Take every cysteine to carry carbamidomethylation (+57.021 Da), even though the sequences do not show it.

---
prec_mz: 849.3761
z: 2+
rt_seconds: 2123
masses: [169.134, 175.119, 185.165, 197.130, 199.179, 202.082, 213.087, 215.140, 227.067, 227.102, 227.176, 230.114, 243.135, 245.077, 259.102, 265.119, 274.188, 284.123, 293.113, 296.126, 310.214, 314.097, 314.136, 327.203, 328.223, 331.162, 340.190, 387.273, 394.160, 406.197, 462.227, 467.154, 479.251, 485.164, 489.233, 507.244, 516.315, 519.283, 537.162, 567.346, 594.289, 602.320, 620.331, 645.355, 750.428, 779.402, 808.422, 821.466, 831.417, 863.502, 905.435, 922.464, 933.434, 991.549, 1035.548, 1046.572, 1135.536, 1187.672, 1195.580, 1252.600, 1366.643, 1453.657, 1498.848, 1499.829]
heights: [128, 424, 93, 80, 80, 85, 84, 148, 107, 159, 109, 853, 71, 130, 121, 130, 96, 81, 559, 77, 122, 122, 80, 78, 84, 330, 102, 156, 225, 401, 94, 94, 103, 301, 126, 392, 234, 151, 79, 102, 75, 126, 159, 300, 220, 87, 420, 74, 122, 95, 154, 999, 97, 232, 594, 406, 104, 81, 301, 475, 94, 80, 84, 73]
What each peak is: 175.119 -> y1 +R, 274.188 -> y2 +V, 387.273 -> y3 +L, 516.315 -> y4 +E, 645.355 -> y5 +E, 808.422 -> y6 +Y, 922.464 -> y7 +N, 1035.548 -> y8 +I, 1195.580 -> y9 +C, 1252.600 -> y10 +G, 1366.643 -> y11 +N, 245.077 -> b2 +ED, 905.435 -> y7-NH3, 227.067 -> b2-H2O, 314.097 -> b3-H2O, 485.164 -> b5-H2O, 202.082 -> internal SN, 215.140 -> internal EL-CO, 243.135 -> internal EL, 259.102 -> internal SNG, 265.119 -> internal YE-CO, 293.113 -> internal YE
Suggested sequence: EDSNGCINYEELVR
ID confidence: near certain
Chemical formula: C69H108N20O28S
Monoisotopic mass: 1696.7363 Da
Intensity explained: 48%
Bonds covered: 12 of 13
Organism: Homo sapiens
Precursor neutral mass: 1696.738 Da
Specificity: one end was not made by the enzyme

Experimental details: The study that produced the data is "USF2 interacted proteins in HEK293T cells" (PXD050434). Taxonomy: Homo sapiens. Sample conditions: strain: HEK293T; material: cells; genotype: overexpression of GFP-USF2; treatment: GFP-Trap pull-down (bait GFP-USF2); extract: GFP-Trap eluate. Digestion: trypsin. Spectra were acquired by HCD fragmentation; the instrument was Orbitrap Exploris 240.